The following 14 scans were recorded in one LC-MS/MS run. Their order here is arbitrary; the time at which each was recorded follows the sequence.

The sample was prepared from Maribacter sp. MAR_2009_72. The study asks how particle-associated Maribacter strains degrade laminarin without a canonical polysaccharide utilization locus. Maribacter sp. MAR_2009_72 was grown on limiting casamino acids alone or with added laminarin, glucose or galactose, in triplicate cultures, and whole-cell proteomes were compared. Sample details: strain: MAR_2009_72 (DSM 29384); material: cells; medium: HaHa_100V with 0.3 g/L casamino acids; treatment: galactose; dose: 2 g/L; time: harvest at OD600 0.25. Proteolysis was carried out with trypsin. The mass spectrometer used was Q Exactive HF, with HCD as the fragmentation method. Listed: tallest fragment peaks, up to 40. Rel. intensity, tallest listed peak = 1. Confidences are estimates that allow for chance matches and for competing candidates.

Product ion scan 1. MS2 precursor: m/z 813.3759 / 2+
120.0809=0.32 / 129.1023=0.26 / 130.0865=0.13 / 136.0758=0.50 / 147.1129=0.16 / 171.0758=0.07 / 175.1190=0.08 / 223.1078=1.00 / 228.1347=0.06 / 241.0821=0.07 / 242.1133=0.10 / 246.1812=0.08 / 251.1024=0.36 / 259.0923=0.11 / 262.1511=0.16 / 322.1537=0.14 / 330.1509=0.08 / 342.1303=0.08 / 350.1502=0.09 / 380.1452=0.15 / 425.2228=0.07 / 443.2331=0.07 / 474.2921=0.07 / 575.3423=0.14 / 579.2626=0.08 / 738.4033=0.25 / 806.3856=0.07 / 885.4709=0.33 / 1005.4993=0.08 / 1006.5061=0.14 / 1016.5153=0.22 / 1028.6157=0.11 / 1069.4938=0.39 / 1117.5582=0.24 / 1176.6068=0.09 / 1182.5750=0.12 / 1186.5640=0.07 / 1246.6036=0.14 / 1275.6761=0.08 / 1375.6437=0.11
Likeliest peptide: SYEETMFYTDLVK [99%]
Matched peaks: 120.0809 -> F immonium, 129.1023 -> y(1)-H2O, 130.0865 -> y(1)-NH3, 136.0758 -> Y immonium, 147.1129 -> y(1), 223.1078 -> a(2), 241.0821 -> int(EE-H2O), 246.1812 -> y(2), 251.1024 -> b(2), 259.0923 -> int(EE), 380.1452 -> b(3), 474.2921 -> y(4), 575.3423 -> y(5), 738.4033 -> y(6), 885.4709 -> y(7), 1016.5153 -> y(8), 1117.5582 -> y(9), 1246.6036 -> y(10), 1375.6437 -> y(11)
RT: 64.9 min

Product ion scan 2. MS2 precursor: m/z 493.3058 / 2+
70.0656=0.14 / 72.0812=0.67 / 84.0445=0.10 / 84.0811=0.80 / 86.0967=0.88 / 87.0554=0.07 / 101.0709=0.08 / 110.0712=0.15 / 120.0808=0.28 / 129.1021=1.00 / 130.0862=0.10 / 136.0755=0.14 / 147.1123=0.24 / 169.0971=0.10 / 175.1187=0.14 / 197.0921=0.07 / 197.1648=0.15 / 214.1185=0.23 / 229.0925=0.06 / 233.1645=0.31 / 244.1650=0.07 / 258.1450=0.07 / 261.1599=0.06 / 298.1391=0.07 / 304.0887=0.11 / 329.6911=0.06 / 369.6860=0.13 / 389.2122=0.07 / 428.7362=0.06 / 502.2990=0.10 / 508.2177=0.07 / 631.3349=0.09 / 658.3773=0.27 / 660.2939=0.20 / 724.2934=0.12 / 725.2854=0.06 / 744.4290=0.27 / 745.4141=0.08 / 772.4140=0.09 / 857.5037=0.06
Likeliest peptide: KILELNQK [99%]
Matched peaks: 84.0445 -> E-H2O immonium, 84.0811 -> K-NH3 immonium, 86.0967 -> L/I immonium, 87.0554 -> N immonium, 101.0709 -> Q immonium, 129.1021 -> y(1)-H2O, 130.0862 -> y(1)-NH3, 147.1123 -> y(1), 258.1450 -> y(2)-NH3, 389.2122 -> y(3), 502.2990 -> y(4), 631.3349 -> y(5), 744.4290 -> y(6), 857.5037 -> y(7)
RT: 23.4 min

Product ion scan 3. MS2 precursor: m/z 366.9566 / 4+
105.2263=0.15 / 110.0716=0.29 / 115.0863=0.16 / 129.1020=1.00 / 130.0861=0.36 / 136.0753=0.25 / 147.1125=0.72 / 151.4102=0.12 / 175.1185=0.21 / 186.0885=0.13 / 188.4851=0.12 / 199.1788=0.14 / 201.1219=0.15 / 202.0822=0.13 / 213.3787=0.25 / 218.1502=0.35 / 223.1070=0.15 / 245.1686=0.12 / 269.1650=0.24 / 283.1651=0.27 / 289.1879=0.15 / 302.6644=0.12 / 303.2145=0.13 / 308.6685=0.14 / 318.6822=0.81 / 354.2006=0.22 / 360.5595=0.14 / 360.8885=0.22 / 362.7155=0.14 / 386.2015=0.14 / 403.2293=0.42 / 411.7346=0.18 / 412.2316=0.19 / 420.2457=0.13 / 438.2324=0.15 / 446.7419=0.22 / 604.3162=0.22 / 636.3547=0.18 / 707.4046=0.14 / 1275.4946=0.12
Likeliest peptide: RAHSIAAQGGINAAK [99%]
Matched peaks: 110.0716 -> H immonium, 129.1020 -> y(1)-H2O, 130.0861 -> y(1)-NH3, 147.1125 -> y(1), 186.0885 -> int(QG), 201.1219 -> y(2)-NH3, 218.1502 -> y(2), 283.1651 -> b(5) 2+, 289.1879 -> y(3), 318.6822 -> b(6) 2+, 354.2006 -> b(7) 2+, 386.2015 -> y(4)-NH3, 403.2293 -> y(4), 438.2324 -> b(9)-NH3 2+, 446.7419 -> b(9) 2+, 636.3547 -> b(6), 707.4046 -> b(7)
RT: 13.7 min

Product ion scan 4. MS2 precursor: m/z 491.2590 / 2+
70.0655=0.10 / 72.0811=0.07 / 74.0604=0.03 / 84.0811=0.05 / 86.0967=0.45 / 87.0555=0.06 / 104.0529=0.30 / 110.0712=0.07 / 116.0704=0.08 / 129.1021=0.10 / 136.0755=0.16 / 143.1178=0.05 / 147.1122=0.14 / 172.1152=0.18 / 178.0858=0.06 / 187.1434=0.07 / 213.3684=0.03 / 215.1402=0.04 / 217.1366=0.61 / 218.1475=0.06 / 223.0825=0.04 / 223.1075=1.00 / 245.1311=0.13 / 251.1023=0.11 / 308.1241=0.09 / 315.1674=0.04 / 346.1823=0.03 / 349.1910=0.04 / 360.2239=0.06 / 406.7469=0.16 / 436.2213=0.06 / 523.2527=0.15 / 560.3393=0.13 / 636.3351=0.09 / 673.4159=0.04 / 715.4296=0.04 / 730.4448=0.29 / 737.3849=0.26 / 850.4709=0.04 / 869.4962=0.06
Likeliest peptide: MLTLSSMAK [99%]
Matched peaks: 74.0604 -> T immonium, 84.0811 -> K-NH3 immonium, 86.0967 -> L/I immonium, 104.0529 -> M immonium, 129.1021 -> y(1)-H2O, 147.1122 -> y(1), 187.1434 -> int(LT-CO), 215.1402 -> int(LT), 217.1366 -> a(2), 218.1475 -> y(2), 245.1311 -> b(2), 346.1823 -> b(3), 349.1910 -> y(3), 436.2213 -> y(4), 523.2527 -> y(5), 636.3351 -> y(6), 737.3849 -> y(7), 850.4709 -> y(8)
Probable co-eluting peptide: SYGLSLNVK (2+), giving 251.1023 -> b(2), 308.1241 -> b(3), 360.2239 -> y(3), 560.3393 -> y(5), 730.4448 -> y(7)
RT: 42.2 min

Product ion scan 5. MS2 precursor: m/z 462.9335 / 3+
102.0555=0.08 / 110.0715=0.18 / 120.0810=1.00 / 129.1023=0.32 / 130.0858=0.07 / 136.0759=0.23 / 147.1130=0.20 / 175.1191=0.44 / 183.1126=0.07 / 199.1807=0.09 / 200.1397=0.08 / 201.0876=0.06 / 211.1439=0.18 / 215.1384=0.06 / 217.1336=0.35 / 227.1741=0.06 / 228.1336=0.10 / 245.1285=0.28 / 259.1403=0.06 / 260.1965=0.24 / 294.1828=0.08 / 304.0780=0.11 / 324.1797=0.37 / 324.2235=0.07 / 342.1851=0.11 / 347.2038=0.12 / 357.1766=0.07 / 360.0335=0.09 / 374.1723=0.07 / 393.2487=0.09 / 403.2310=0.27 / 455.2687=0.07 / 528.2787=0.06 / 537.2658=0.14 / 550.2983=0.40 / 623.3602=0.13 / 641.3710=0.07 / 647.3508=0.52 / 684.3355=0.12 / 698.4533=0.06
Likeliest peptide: LPLMVSVPFIDR [99%]
Matched peaks: 120.0810 -> F immonium, 175.1191 -> y(1), 211.1439 -> b(2), 217.1336 -> int(PF-CO), 245.1285 -> int(PF), 324.1797 -> y(5) 2+, 342.1851 -> int(PLM), 403.2310 -> y(3), 455.2687 -> b(4), 550.2983 -> y(4), 623.3602 -> b(6)-H2O, 641.3710 -> b(6), 647.3508 -> y(5)
RT: 75.2 min

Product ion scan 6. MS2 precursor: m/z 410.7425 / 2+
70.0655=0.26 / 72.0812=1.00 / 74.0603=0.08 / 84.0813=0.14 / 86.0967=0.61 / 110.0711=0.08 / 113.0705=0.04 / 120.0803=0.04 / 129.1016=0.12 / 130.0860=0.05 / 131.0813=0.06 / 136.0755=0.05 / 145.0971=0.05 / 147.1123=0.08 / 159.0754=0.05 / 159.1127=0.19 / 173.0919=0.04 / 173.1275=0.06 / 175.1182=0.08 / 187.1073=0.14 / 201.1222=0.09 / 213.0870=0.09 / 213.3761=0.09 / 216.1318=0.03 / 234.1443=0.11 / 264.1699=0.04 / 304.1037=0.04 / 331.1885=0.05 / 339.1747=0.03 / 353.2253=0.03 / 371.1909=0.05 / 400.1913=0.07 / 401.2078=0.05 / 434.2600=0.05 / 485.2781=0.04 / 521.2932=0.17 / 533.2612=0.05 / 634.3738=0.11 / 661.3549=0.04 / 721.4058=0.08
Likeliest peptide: VSISTVSK [99%]
Matched peaks: 72.0812 -> V immonium, 74.0603 -> T immonium, 84.0813 -> K-NH3 immonium, 86.0967 -> L/I immonium, 129.1016 -> y(1)-H2O, 130.0860 -> y(1)-NH3, 147.1123 -> y(1), 159.1127 -> a(2), 173.1275 -> int(SI-CO), 187.1073 -> b(2), 201.1222 -> int(SI), 216.1318 -> y(2)-H2O, 234.1443 -> y(2), 434.2600 -> y(4), 521.2932 -> y(5), 634.3738 -> y(6), 721.4058 -> y(7)
RT: 22.0 min

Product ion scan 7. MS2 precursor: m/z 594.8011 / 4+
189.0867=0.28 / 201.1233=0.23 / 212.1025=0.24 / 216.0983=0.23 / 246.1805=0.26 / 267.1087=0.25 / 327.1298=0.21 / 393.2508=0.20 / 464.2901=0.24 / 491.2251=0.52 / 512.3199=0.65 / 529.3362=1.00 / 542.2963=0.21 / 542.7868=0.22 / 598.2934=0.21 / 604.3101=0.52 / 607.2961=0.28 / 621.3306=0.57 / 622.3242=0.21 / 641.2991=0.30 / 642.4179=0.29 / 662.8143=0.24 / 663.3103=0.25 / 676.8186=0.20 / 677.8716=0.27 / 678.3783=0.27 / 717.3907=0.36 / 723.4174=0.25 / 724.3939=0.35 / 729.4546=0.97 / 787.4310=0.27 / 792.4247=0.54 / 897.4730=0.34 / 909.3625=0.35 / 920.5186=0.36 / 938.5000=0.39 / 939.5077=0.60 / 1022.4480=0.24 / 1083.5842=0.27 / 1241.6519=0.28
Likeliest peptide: TSQEHPNDIISAYKDNVAFVK [99%]
Matched peaks: 189.0867 -> b(2), 246.1805 -> y(2), 327.1298 -> int(PND), 393.2508 -> y(3), 464.2901 -> y(4), 542.2963 -> y(9) 2+, 621.3306 -> y(11) 2+, 677.8716 -> y(12) 2+, 678.3783 -> y(12) 2+ M+1, 792.4247 -> y(7), 897.4730 -> y(16) 2+, 909.3625 -> b(8), 920.5186 -> y(8), 1022.4480 -> b(9), 1083.5842 -> y(9), 1241.6519 -> y(11)
Probable co-eluting peptide: KGVNLPNTNISLPALTK (3+), giving 512.3199 -> b(5), 529.3362 -> y(5), 642.4179 -> y(6), 723.4174 -> b(7), 729.4546 -> y(7), 938.5000 -> b(9)
RT: 52.1 min

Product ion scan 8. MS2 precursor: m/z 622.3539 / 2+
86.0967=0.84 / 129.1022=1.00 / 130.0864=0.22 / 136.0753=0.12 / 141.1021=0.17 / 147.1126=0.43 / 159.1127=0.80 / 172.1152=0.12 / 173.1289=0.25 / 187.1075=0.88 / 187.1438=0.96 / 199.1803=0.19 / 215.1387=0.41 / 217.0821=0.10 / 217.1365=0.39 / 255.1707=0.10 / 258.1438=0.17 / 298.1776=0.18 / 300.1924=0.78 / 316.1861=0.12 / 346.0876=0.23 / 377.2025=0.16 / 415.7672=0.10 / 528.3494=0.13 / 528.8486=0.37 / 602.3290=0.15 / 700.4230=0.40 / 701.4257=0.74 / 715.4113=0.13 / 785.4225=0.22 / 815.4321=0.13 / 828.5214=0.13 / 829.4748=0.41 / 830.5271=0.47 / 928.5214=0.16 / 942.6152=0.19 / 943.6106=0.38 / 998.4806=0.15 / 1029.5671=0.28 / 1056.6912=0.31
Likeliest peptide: TLTVNLNNVQK [99%]
Matched peaks: 86.0967 -> L/I immonium, 129.1022 -> y(1)-H2O, 130.0864 -> y(1)-NH3, 147.1126 -> y(1), 187.1438 -> a(2), 215.1387 -> b(2), 258.1438 -> y(2)-NH3, 298.1776 -> b(3)-H2O, 316.1861 -> b(3), 602.3290 -> y(5), 715.4113 -> y(6), 928.5214 -> y(8), 1029.5671 -> y(9)
Probable co-eluting peptide: SVLIKPIITEK (2+), giving 187.1075 -> b(2), 300.1924 -> b(3), 377.2025 -> y(3), 700.4230 -> y(6), 828.5214 -> y(7)
RT: 37.6 min

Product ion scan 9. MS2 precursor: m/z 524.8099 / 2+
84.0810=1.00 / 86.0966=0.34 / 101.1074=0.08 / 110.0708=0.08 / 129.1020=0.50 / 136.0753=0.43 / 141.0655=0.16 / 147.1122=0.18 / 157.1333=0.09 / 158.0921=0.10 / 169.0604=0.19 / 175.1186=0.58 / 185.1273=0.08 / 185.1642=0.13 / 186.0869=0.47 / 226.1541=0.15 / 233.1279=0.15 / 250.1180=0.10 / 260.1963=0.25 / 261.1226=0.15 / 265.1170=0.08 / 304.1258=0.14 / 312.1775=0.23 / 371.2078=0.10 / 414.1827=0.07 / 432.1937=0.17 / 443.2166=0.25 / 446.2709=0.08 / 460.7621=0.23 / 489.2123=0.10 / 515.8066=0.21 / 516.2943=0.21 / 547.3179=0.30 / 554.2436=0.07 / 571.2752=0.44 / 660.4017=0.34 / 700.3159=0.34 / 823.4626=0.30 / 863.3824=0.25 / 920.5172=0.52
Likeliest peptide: KPYITATVR [99%]
Matched peaks: 84.0810 -> K-NH3 immonium, 86.0966 -> L/I immonium, 101.1074 -> a(1), 136.0753 -> Y immonium, 158.0921 -> y(1)-NH3, 175.1186 -> y(1), 226.1541 -> b(2), 233.1279 -> int(PY-CO), 261.1226 -> int(PY), 371.2078 -> b(3)-H2O, 446.2709 -> y(4), 460.7621 -> y(8) 2+, 515.8066 -> parent-H2O 2+, 516.2943 -> parent-NH3 2+, 547.3179 -> y(5), 660.4017 -> y(6), 823.4626 -> y(7), 920.5172 -> y(8)
RT: 20.6 min

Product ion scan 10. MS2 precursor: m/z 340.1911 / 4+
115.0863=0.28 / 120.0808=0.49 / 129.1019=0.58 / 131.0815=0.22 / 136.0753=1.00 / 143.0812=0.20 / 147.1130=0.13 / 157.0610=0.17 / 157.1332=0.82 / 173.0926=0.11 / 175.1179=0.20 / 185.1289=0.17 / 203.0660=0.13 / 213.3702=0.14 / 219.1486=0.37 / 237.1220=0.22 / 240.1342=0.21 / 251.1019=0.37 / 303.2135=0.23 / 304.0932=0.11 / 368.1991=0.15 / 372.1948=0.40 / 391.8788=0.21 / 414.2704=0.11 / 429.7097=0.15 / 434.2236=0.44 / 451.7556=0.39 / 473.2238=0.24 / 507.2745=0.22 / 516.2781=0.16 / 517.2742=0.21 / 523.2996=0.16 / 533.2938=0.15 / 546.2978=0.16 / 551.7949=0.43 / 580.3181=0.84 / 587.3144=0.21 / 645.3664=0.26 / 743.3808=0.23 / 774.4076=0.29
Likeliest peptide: ALAAEKEVNEKR [99%]
Matched peaks: 157.1332 -> a(2), 175.1179 -> y(1), 185.1289 -> b(2), 303.2135 -> y(2), 368.1991 -> y(9) 3+, 391.8788 -> y(10) 3+, 451.7556 -> y(7) 2+, 507.2745 -> y(8)-H2O 2+, 516.2781 -> y(8) 2+, 546.2978 -> y(4), 551.7949 -> y(9) 2+, 587.3144 -> y(10) 2+, 645.3664 -> y(5), 774.4076 -> y(6)
RT: 14.1 min

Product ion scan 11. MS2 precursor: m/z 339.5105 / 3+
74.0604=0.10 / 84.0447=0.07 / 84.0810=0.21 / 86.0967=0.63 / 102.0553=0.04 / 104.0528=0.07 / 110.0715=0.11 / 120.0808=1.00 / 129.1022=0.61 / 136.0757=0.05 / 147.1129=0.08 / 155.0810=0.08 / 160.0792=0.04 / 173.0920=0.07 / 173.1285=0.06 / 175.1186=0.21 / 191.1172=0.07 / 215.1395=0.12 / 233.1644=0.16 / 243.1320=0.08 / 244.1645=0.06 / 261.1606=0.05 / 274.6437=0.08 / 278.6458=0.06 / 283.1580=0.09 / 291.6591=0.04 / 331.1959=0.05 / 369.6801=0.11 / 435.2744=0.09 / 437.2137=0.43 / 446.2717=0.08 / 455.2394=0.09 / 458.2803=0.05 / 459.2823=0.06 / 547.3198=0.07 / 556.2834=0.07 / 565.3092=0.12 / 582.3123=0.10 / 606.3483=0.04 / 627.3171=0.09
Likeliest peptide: FLEATGNHK [99%]
Matched peaks: 74.0604 -> y(1) 2+, 84.0447 -> E-H2O immonium, 84.0810 -> K-NH3 immonium, 86.0967 -> L/I immonium, 102.0553 -> E immonium, 110.0715 -> H immonium, 120.0808 -> F immonium, 129.1022 -> y(1)-H2O, 147.1129 -> y(1), 155.0810 -> int(AT-H2O), 173.0920 -> int(AT), 215.1395 -> int(LE-CO), 233.1644 -> a(2), 243.1320 -> int(LE), 261.1606 -> b(2), 278.6458 -> y(5) 2+, 369.6801 -> y(7)-H2O 2+, 455.2394 -> y(4), 556.2834 -> y(5), 627.3171 -> y(6)
RT: 17.5 min

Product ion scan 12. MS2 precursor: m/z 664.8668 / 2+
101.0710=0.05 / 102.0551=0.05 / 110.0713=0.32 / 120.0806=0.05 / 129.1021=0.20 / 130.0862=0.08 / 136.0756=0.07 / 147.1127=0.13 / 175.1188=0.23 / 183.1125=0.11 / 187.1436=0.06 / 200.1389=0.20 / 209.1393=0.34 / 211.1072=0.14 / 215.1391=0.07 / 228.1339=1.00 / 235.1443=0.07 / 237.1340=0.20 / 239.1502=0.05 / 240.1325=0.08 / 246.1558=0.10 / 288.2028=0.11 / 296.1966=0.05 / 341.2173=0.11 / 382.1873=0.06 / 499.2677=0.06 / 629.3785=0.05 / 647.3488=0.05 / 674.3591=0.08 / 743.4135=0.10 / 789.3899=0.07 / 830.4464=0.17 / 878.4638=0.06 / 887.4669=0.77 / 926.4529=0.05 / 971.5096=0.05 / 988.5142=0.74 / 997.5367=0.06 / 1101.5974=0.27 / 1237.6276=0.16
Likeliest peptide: LNLTGSNNNIIR [99%]
Matched peaks: 175.1188 -> y(1), 187.1436 -> int(LT-CO), 200.1389 -> a(2), 211.1072 -> b(2)-NH3, 215.1391 -> int(LT), 228.1339 -> b(2), 288.2028 -> y(2), 341.2173 -> b(3), 743.4135 -> y(6), 830.4464 -> y(7), 887.4669 -> y(8), 988.5142 -> y(9), 1101.5974 -> y(10)
Probable co-eluting peptide: HVYVQKPLTHDIWEAR (3+), giving 237.1340 -> b(2), 246.1558 -> y(2), 499.2677 -> b(4), 674.3591 -> y(5), 789.3899 -> y(6), 1237.6276 -> y(10)
RT: 40.5 min

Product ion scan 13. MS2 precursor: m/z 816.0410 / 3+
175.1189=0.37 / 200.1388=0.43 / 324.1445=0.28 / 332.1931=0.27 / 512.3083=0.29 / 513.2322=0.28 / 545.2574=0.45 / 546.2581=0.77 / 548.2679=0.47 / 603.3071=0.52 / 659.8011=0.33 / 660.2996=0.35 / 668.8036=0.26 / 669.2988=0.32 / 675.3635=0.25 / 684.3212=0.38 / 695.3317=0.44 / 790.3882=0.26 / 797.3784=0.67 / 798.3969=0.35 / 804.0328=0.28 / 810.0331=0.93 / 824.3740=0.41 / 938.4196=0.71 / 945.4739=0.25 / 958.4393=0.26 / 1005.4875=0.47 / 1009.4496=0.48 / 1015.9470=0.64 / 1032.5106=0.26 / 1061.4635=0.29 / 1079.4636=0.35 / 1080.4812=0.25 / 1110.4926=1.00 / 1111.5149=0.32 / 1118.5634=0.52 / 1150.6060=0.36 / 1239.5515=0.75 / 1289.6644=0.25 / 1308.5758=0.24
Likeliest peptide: ESAKDFSNEAKETANEFSENAK [99%]
Matched peaks: 200.1388 -> y(2)-H2O, 332.1931 -> y(3), 513.2322 -> b(5)-H2O, 548.2679 -> y(5), 659.8011 -> b(12)-H2O 2+, 660.2996 -> b(6)-H2O, 668.8036 -> b(12) 2+, 684.3212 -> y(12) 2+, 695.3317 -> y(6), 810.0331 -> parent-H2O 3+, 824.3740 -> y(7), 938.4196 -> y(8), 958.4393 -> y(17) 2+, 1009.4496 -> y(9), 1015.9470 -> y(18) 2+, 1061.4635 -> b(10)-H2O, 1079.4636 -> b(10), 1110.4926 -> y(10), 1239.5515 -> y(11)
RT: 47.9 min

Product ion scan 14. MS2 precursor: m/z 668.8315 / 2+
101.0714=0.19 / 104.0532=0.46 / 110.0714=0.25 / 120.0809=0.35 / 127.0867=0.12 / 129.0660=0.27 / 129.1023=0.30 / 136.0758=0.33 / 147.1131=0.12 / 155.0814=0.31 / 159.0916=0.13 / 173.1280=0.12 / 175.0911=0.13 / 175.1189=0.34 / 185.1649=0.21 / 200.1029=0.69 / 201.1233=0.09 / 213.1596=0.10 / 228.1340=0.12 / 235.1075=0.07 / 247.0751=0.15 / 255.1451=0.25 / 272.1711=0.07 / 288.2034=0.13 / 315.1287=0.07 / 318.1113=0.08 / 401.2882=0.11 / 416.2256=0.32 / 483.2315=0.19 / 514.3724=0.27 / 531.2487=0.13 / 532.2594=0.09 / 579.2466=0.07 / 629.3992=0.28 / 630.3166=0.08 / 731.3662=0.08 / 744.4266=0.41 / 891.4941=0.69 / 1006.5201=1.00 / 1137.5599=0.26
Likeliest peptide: AGAMDFDDLLLR [99%]
Matched peaks: 101.0714 -> a(2), 104.0532 -> M immonium, 120.0809 -> F immonium, 129.0660 -> b(2), 175.1189 -> y(1), 200.1029 -> b(3), 247.0751 -> int(MD), 288.2034 -> y(2), 318.1113 -> int(AMD), 401.2882 -> y(3), 514.3724 -> y(4), 629.3992 -> y(5), 744.4266 -> y(6), 891.4941 -> y(7), 1006.5201 -> y(8), 1137.5599 -> y(9)
RT: 74.5 min